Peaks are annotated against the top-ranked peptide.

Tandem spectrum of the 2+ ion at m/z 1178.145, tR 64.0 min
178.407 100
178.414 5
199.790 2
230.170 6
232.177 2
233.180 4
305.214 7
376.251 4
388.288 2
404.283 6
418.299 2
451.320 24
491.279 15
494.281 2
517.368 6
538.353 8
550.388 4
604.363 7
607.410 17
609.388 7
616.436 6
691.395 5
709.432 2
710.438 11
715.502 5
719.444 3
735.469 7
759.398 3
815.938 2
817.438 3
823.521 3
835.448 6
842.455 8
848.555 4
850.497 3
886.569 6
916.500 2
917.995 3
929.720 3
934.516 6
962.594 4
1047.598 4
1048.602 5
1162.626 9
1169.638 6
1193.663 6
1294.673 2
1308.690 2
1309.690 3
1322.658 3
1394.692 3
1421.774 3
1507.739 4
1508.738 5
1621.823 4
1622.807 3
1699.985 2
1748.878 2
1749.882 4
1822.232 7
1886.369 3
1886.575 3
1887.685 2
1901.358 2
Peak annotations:
- 451.320: y1 +K[TMTpro]
- 550.388: y2 +V
- 607.410: y3 +G
- 735.469: y4 +Q
- 848.555: y5 +L
- 962.594: y6 +N
- 1193.663: y8 +C[Carbamidomethyl]A
- 1308.690: y9 +D
- 1421.774: y10 +L
- 376.251: b1 +[TMTpro]-A
- 491.279: b2 +D
- 604.363: b3 +L
- 691.395: b4 +S
- 835.448: b6 +GS
- 934.516: b7 +V
- 1047.598: b8 +L
- 1162.626: b9 +D
- 1322.658: b10 +C[Carbamidomethyl]
- 1507.739: b12 +AN
- 1748.878: b14 +LQ
- 817.438: b6-H2O
- 916.500: b7-H2O
- 1169.638: parent-NH3++
- 305.214: tag ion
- 1048.602: b8 13C
- 1309.690: y9 13C
- 1508.738: b12 13C
- 1749.882: b14 13C
Best hit: [TMTpro]-ADLSGSVLDC[Carbamidomethyl]ANLQGVK[TMTpro], confident, 99%
Modified residues: a TMTpro tag on the N-terminus, carbamidomethylation on C10 and a TMTpro tag on K17
Elemental formula: C88[13C]14H173N23[15N]4O33S
Calculated monoisotopic mass: 2354.2761 Da
Bond coverage: 15 of 16
Organism: Homo sapiens
Measured neutral mass: 2354.275 Da
Order not shown by the fragments: G5-S6

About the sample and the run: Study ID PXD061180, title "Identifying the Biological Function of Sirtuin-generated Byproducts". Source species: Homo sapiens. Recorded for this sample: strain: HCT116; material: cell lysate; extract: soluble fraction after 48-58 °C heat gradient; multiplexed treatments: water control, O-acetyl-ADP-ribose, ADP-ribose, nicotinamide, NAD, AMP (1 mM each). Digestion of the proteins employed trypsin. Fragment spectra were generated by HCD and measured on Orbitrap Fusion Lumos.